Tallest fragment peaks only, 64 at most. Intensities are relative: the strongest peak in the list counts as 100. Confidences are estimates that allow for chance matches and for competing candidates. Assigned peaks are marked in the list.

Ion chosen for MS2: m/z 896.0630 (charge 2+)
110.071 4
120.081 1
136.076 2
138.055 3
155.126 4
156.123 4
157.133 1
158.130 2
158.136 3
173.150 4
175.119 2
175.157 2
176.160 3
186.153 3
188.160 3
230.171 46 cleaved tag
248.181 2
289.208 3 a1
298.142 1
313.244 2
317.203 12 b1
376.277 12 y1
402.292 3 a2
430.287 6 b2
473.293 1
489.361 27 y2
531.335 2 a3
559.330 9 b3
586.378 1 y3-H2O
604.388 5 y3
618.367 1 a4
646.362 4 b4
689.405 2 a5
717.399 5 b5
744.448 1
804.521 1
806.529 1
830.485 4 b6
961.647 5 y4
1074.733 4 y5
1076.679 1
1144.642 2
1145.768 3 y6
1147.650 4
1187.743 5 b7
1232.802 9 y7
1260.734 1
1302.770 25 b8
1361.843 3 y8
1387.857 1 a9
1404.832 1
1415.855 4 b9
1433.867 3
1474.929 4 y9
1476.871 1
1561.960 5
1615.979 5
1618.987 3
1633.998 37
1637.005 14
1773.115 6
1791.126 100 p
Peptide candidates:
- (tmt)-SLESALK(tmt)DLK(tmt)	99%
Mods: a TMT 6/10/11-plex tag on the N-terminus, a TMT 6/10/11-plex tag on K7 and a TMT 6/10/11-plex tag on K10
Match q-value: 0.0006
Protein match: Actin-related protein 2/3 complex subunit 1B (ARPC1B, O15143)
Residues: 361-370
Organism: Homo sapiens
Neutral mass: 1790.111 Da
Residues whose order the peaks leave open: none

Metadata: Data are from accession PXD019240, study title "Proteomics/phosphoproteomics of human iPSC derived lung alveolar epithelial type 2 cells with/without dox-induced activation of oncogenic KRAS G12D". The sample was prepared from Homo sapiens. Recorded for this sample: strain: iPSC line with NKX2-1 GFP and SFTPC tdTomato reporters; material: iPSC-derived alveolar epithelial type 2 cells; genotype: doxycycline-inducible KRAS G12D in AAVS1; extract: whole proteome; tmt mix: doxycycline vs vehicle. Proteins were digested with trypsin. Run on Q Exactive HF-X. Fragment m/z values are singly charged equivalents where a charge could be assigned, and as recorded otherwise.